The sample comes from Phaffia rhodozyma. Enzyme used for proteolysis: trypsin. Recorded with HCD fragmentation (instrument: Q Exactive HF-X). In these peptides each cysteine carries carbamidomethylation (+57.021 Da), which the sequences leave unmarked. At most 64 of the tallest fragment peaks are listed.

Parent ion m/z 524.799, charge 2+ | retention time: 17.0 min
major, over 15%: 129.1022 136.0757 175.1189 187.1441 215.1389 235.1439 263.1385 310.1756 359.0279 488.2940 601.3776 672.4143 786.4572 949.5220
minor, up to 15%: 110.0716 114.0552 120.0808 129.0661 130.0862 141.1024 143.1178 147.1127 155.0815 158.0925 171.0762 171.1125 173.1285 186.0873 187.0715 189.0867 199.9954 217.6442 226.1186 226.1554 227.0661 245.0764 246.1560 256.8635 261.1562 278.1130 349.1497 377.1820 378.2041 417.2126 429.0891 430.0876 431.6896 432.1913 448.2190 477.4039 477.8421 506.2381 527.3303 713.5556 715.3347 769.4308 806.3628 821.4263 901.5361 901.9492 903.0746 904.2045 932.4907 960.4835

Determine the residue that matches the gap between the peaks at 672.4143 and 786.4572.
gap=114.0429; residue=asparagine (N); residue mass=114.0429

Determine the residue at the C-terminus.
Arginine (R)

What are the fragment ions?
y1 +R = 175.1189; y2 +A = 246.1560; y3 +K[GG] = 488.2940; y4 +I = 601.3776; y5 +A = 672.4143; y6 +N = 786.4572; y7 +Y = 949.5220; b2 +VY = 263.1385; b3 +N = 377.1820; b4 +A = 448.2190; y1-NH3 = 158.0925; y6-NH3 = 769.4308; y7-NH3 = 932.4907; a2 = 235.1439; int(NA) = 186.0873; int(YN) = 278.1130; int(YNA) = 349.1497; Imm-Y = 136.0757

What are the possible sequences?
1) VYNAIK[GG]AR	0.99

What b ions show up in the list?
b2, b3 and b4.

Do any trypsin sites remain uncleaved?
It has none.